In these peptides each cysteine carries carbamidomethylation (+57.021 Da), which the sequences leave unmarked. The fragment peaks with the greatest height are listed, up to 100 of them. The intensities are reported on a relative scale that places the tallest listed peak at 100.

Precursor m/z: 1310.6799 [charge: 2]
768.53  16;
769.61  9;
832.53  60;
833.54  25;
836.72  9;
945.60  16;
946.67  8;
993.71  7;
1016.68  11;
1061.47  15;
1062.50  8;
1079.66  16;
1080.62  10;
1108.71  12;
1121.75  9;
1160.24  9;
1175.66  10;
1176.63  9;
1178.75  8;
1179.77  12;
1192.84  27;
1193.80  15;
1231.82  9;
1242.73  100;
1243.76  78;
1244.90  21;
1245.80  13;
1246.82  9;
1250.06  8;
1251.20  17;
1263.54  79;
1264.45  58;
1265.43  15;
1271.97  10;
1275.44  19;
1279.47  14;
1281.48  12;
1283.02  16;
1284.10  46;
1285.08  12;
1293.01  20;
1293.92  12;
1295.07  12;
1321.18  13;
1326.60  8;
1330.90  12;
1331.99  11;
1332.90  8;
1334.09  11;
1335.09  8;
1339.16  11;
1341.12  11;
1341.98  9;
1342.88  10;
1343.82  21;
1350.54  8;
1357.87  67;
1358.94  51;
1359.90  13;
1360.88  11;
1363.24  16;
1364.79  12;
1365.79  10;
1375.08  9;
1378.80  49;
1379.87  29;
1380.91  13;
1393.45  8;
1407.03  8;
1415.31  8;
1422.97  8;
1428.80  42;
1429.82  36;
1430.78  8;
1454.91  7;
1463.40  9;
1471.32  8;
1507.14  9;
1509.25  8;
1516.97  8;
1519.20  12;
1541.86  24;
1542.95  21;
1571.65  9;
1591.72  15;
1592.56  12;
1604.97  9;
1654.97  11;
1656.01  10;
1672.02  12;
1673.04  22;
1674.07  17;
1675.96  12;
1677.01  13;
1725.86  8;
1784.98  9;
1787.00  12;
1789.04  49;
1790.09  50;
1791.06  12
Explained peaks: 832.53 y8, 833.54 y8 M+1, 945.60 y9, 946.67 y9 M+1, 1016.68 y10, 1079.66 b11, 1080.62 b11 M+1, 1175.66 b12-NH3 or y22^2, 1192.84 b12, 1193.80 b12 M+1, 1242.73 y12, 1243.76 y12 M+1, 1357.87 y13, 1358.94 y13 M+1, 1378.80 b14, 1379.87 b14 M+1, 1428.80 y14, 1429.82 y14 M+1, 1541.86 y15, 1542.95 y15 M+1, 1604.97 b16, 1654.97 y16, 1656.01 y16 M+1, 1675.96 b17, 1677.01 b17 M+1, 1789.04 b18, 1790.09 b18 M+1
Proposed sequence: GAAAPLDLQELLADPEALPGAM(+15.99)ELAK, probability 0.90
Modifications: oxidation on M22 | Molecular formula: C115H190N28O39S | Error: -0.5 ppm | Intensity explained: 46% | Backbone bonds with an ion: 8 of 25 | Species: Chlamydomonas reinhardtii | Stretches of unproven order: G1-E10, P15-E16, P19-K26

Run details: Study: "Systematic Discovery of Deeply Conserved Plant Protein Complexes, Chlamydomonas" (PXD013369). Sample from Chlamydomonas reinhardtii. Recorded for this sample: run type: fraction series; strain: UTEX 2337 (cell wall-less); material: whole cells; extract: nuclear extract (CelLytic PN kit); method: size exclusion fractionation (BioSep-SEC-s4000), Orbitrap Fusion; fraction: 27. Peptides were produced with trypsin as the protease. Fragment masses are of low resolution, good to about 0.5 m/z.